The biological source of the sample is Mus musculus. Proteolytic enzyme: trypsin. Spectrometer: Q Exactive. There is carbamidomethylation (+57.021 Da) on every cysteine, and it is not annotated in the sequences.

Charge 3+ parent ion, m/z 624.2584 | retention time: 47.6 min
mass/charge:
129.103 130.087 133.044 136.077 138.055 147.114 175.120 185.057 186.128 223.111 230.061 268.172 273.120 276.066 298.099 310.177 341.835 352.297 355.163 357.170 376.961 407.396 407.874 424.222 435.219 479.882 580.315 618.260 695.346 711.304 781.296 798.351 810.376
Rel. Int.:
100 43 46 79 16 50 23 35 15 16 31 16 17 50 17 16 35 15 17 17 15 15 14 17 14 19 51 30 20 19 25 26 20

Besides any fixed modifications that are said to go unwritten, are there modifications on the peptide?
Reportable modification: yes; deamidation on N10.

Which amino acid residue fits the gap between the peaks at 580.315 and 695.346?
gap=115.031; residue=asparagine (N) with deamidation; residue mass=115.027

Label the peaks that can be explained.
147.11 is y1+, 310.18 is y2+, 424.22 is y3+, 580.32 is y5+, 695.35 is y6+, 810.38 is y7+, 798.35 is y13++, 276.07 is b2+, 781.30 is b13++, 129.10 is y1-H2O+, 130.09 is y1-NH3+, 133.04 is a1+, 618.26 is parent-H2O+++, 298.10 is int. CH, 136.08 is Y immonium

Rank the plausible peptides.
CDSSKWCHDN[Deamidated]GVNYK
Estimated probability: 98%

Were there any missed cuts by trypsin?
The missed-cleavage count is 1, with no cut after K5.

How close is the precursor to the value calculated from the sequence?
A theoretical m/z of 624.2543 puts the error at +6.6 ppm.